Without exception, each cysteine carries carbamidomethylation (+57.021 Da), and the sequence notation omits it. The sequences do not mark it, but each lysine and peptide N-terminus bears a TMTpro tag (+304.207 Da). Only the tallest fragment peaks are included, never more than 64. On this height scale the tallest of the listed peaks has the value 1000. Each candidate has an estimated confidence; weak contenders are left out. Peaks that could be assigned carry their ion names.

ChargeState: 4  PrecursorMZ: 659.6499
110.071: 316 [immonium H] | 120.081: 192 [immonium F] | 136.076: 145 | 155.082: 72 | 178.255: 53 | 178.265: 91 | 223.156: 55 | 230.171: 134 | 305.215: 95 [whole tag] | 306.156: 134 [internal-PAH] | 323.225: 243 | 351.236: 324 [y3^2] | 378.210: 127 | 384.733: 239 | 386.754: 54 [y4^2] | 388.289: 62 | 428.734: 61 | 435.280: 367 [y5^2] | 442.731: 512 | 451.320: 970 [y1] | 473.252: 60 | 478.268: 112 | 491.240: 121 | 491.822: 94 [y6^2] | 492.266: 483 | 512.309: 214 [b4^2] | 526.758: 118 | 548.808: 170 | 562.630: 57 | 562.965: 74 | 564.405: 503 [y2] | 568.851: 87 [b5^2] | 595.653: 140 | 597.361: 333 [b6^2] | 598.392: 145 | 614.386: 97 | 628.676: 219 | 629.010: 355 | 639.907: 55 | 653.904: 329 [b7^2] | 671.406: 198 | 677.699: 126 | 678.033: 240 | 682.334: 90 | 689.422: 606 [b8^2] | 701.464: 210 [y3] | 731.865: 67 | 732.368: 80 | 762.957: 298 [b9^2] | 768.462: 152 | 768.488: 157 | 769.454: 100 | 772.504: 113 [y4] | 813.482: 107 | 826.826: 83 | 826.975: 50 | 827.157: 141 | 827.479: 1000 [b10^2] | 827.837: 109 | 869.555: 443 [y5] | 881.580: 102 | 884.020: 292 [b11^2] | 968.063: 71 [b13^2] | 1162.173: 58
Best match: NGKDLGLAFEIPAHIK
Probability correct: 0.99
Backbone bonds with an ion: 12 of 15
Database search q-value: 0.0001
Measured neutral mass: 2634.570 Da

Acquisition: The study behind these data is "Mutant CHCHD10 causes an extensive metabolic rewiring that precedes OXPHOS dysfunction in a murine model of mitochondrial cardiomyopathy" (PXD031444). The specimen is from Mus musculus. Sample details: material: heart. The proteins were cleaved with trypsin. Fragmentation by HCD; spectra measured on Orbitrap Fusion Lumos.